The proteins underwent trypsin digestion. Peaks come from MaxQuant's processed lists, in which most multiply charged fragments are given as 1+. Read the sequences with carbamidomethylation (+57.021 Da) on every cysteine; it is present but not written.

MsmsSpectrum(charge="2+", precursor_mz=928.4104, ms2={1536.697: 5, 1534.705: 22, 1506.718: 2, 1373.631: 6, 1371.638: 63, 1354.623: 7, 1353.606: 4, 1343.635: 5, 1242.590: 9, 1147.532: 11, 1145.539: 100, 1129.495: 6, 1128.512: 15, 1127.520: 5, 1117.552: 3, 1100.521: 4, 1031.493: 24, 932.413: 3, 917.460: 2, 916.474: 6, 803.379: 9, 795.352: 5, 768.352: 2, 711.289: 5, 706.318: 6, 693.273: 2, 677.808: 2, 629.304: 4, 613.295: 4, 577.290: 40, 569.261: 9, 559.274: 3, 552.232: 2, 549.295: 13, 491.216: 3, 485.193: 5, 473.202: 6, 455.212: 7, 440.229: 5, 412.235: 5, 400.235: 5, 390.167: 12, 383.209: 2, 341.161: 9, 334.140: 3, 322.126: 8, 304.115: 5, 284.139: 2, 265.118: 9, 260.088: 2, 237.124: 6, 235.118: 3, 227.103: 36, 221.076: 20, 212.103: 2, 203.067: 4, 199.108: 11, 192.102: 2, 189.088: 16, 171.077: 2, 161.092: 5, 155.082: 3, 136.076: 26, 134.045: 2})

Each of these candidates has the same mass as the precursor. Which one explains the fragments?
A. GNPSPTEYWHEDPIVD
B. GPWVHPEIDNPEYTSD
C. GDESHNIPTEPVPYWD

It is B, GPWVHPEIDNPEYTSD.

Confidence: 0.99
Annotated peaks:
1145.54,b10
1371.64,b12
577.29,b5
227.10,internal PE
136.08,imm Y
1031.49,b9
1534.71,b13
221.08,y2
189.09,internal TS
1128.51,b10-NH3
549.30,a5
390.17,internal PEY
199.11,internal PE-CO
803.38,b7
569.26,internal PEIDN
341.16,b3
265.12,internal YT
1242.59,b11
322.13,y3
1354.62,b12-NH3
455.21,internal PEID
237.12,internal YT-CO
916.47,b8
440.23,b4
161.09,internal TS-CO
711.29,y6
412.24,a4
1343.64,a12
485.19,y4
304.12,y3-H2O
1127.52,b10-H2O
613.30,b11-NH3^2
203.07,y2-H2O
155.08,b2
491.22,internal PEYT
559.27,b5-H2O
235.12,internal HP
677.81,b12-NH3^2
693.27,y6-H2O
383.21,internal PWV
171.08,internal TS-H2O
134.05,y1
212.10,internal NP
284.14,internal PW